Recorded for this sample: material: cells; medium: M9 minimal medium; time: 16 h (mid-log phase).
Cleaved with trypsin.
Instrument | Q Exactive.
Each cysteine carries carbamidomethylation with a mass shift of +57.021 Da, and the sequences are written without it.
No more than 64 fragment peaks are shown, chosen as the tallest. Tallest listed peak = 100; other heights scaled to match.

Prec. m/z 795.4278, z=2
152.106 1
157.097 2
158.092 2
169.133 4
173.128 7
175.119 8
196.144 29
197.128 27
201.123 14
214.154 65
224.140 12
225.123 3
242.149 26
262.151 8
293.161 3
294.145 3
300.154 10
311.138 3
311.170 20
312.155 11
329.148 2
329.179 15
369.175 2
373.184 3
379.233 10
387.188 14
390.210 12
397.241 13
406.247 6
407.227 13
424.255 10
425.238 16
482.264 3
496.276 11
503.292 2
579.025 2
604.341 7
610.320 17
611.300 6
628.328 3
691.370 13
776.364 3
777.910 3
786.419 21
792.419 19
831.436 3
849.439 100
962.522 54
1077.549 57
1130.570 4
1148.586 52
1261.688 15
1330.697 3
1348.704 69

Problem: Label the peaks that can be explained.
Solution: y1 = 175.12, y2 = 262.15, y3 = 390.21, y4 = 503.29, y5 = 604.34, y6 = 691.37, y7 = 792.42, y8 = 849.44, y9 = 962.52, y10 = 1077.55, y11 = 1148.59, y13 = 1348.70, b2 = 242.15, b3 = 329.18, b6 = 628.33, y1-NH3 = 158.09, y3-NH3 = 373.18, y8-H2O = 831.44, y11-H2O = 1130.57, y13-H2O = 1330.70, b2-H2O = 224.14, b2-NH3 = 225.12, b3-H2O = 311.17, b3-NH3 = 312.16, b4-H2O = 424.26, b4-NH3 = 425.24, b5-NH3 = 496.28, b6-H2O = 610.32, b6-NH3 = 611.30, a2 = 214.15, precursor-H2O 2+ = 786.42, internal IS-CO = 173.13, internal IS = 201.12, internal LAD = 300.15, internal SLAD = 387.19

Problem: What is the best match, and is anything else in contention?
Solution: QISLADIGTSTIQSR
Est. probability: 99%

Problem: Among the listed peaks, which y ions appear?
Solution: y1, y2, y3, y4, y5, y6, y7, y8, y9, y10, y11 and y13.

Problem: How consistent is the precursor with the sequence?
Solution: Expected m/z 795.4283; deviation -0.6 ppm.

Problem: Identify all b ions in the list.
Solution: b2, b3 and b6.

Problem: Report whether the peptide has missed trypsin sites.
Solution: None.